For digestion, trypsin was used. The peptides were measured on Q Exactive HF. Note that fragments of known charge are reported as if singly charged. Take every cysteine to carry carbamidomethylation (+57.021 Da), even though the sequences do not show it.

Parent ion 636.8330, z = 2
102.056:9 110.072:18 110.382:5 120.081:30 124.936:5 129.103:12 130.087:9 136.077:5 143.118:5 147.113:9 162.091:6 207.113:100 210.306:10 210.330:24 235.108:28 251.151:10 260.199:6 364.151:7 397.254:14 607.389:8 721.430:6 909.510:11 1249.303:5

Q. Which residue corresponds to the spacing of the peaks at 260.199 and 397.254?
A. Delta = 137.055; match: histidine (H) (residue mass 137.059).

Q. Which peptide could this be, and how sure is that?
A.
- SFESTNPIHLK (99%)

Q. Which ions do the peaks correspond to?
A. {"imm(E)": 102.056, "imm(H)": 110.072, "imm(F)": 120.081, "y1-H2O": 129.103, "y1-NH3": 130.087, "y1": 147.113, "a2": 207.113, "b2": 235.108, "internal-IH": 251.151, "y2": 260.199, "b3": 364.151, "y3": 397.254, "y5": 607.389, "y6": 721.430, "y8": 909.510}

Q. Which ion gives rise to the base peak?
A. The identity of the m/z 207.113 peak is a2: the first 2 residues (SF), charge 1+, minus CO.

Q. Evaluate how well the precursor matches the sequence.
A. The m/z calculates to 636.8328, so the error is +0.4 ppm.

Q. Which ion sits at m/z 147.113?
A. You are looking at y1 at m/z 147.113, which corresponds to the last residue (K), charge 1+.